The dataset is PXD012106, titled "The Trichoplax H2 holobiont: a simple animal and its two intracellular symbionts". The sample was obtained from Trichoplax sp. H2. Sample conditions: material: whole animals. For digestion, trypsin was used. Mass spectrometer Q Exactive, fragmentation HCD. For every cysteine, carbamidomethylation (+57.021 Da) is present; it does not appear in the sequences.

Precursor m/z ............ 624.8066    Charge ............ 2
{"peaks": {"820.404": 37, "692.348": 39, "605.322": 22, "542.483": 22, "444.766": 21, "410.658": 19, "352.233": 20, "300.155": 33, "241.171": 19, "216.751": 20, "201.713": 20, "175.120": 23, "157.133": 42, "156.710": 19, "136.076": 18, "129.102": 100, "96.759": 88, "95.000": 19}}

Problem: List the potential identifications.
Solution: LADEQSLTESR
Match confidence: high, 99%
Other possibilities: -

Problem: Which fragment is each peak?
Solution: 175.12 = y1, 605.32 = y5, 692.35 = y6, 820.40 = y7, 300.16 = b3, 157.13 = a2

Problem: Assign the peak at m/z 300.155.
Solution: The peak at m/z 300.155 comes from b3, that is, the first 3 residues (LAD), charge 1+.

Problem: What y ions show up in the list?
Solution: y1, y5, y6 and y7.

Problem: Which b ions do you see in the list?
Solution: b3.